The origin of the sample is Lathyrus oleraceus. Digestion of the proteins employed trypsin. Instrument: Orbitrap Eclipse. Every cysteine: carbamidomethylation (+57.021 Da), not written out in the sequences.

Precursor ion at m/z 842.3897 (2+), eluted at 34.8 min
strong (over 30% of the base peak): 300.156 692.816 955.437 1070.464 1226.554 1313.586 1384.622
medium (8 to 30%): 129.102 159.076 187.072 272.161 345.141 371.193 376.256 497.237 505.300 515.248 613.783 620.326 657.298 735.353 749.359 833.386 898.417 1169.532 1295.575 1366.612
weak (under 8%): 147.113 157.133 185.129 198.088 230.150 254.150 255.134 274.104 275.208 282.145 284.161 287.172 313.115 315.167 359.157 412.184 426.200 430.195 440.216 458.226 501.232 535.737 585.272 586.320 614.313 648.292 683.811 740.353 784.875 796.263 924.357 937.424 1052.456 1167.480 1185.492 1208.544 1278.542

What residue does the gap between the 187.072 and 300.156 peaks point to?
Gap 113.084: leucine or isoleucine (L/I), residue mass 113.084.

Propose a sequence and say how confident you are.
- DAIASGVDGYDDETKK (very strong)

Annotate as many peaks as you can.
y1 at 147.113; y2 at 275.208; y3 at 376.256; y4 at 505.300; y5 at 620.326; y6 at 735.353; y7 at 898.417; y8 at 955.437; y9 at 1070.464; y9++ at 535.737; y10 at 1169.532; y10++ at 585.272; y11 at 1226.554; y11++ at 613.783; y12 at 1313.586; y12++ at 657.298; y13 at 1384.622; y13++ at 692.816; y14++ at 749.359; y15++ at 784.875; b2 at 187.072; b3 at 300.156; b4 at 371.193; b5 at 458.226; b6 at 515.248; b7 at 614.313; y1-H2O at 129.102; y8-H2O at 937.424; y9-H2O at 1052.456; y11-H2O at 1208.544; y12-H2O at 1295.575; y12-H2O++ at 648.292; y13-H2O at 1366.612; y13-H2O++ at 683.811; y14-H2O++ at 740.353; b3-H2O at 282.145; b5-H2O at 440.216; b6-H2O at 497.237; a2 at 159.076; a3 at 272.161; a7 at 586.320; precursor-H2O++ at 833.386; int. AI-CO at 157.133; int. AI at 185.129; int. TK at 230.150; int. ASGV at 315.167; int. SGVD at 359.157

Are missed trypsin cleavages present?
Missed cleavage count: 1; located after K15.

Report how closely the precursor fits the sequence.
The calculated m/z is 842.3890, so the error is +0.8 ppm.